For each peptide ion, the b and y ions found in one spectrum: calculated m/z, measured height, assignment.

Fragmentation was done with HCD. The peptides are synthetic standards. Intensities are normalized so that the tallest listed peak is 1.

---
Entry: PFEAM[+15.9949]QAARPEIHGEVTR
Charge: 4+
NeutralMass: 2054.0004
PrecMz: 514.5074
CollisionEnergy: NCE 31
mz: [175.12,245.13,276.17,349.68,374.17,375.24,406.22,422.23,445.21,445.91,488.60,498.91,504.28,509.74,517.92,519.27,537.61,560.93,561.29,561.30,597.32,604.30,622.79,632.84,653.32,668.36,679.33,698.36,720.30,732.39,805.91,811.44,841.43,905.95,1018.48,1037.54]
intensity: [0.07,0.29,0.02,0.35,0.10,0.08,0.31,0.01,0.04,0.01,0.04,0.07,0.08,0.05,0.02,0.08,0.12,0.02,1.00,1.00,0.06,0.45,0.25,0.21,0.69,0.27,0.15,0.11,0.02,0.27,0.11,0.03,0.18,0.04,0.01,0.03]
assignment: ["y1","b2","y2","y6^2+","b3","y3","y7^2+","y11^3+","b4","y12^3+","y13^3+","b13^3+","y4","b9^2+","b14^3+","y9^2+","y14^3+","b15^3+","y15^3+","y5","y10^2+","y16^3+","b11^2+","y11^2+","y17^3+","y12^2+","b12^2+","y6","b6","y13^2+","y14^2+","y7","y15^2+","y16^2+","b9","y9"]

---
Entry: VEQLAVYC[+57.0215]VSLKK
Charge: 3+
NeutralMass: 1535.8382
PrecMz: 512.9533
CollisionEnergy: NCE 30
mz: [147.11,229.12,275.21,357.18,367.72,449.25,475.32,498.78,534.30,541.30,574.39,590.84,654.87,719.39,734.42,897.49,996.55,1067.59]
intensity: [0.60,0.68,0.13,0.28,0.12,0.31,0.36,0.25,0.54,0.17,0.29,0.47,0.29,0.44,0.64,1.00,0.37,0.44]
assignment: ["y1","b2","y2","b3","y6^2+","y7^2+","y4","y8^2+","y9^2+","b5","y5","y10^2+","y11^2+","y12^2+","y6","y7","y8","y9"]

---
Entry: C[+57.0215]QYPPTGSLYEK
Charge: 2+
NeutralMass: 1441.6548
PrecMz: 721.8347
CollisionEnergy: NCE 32
mz: [147.11,289.10,452.16,496.26,696.36,894.46,991.51,1154.57]
intensity: [0.15,0.81,0.15,0.19,0.06,0.24,1.00,0.19]
assignment: ["y1","b2","b3","y9^2+","y6","y8","y9","y10"]

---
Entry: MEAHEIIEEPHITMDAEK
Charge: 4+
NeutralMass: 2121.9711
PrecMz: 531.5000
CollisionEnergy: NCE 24
mz: [147.11,235.10,261.09,276.16,299.62,347.19,356.16,404.20,412.70,439.54,462.22,469.19,471.56,472.73,477.22,477.23,509.26,521.26,541.74,552.27,585.78,592.94,593.26,597.96,598.23,621.64,650.30,658.80,664.65,694.31,706.84,711.31,763.38,807.39,824.40,827.90,888.90,924.42,944.45,953.44,1041.50]
intensity: [0.05,0.01,0.08,0.01,0.04,0.05,0.03,0.02,0.02,0.07,0.01,0.03,0.03,0.03,0.04,0.04,0.01,0.54,0.04,0.02,0.03,0.01,0.04,0.09,0.08,0.38,0.23,0.03,1.00,0.09,0.27,0.11,0.09,0.09,0.04,0.07,0.03,0.04,0.01,0.03,0.02]
assignment: ["y1","b4^2+","b2","y2","b5^2+","y3","b6^2+","y7^2+","b7^2+","b11^3+","y4","b4","y12^3+","y8^2+","b8^2+","b12^3+","y13^3+","y9^2+","b9^2+","y14^3+","y10^2+","b15^3+","y5","y15^3+","b5","y16^3+","y11^2+","b11^2+","y17^3+","y6","y12^2+","b6","y13^2+","y7","b7","y14^2+","b15^2+","b16^2+","y8","b8","y9"]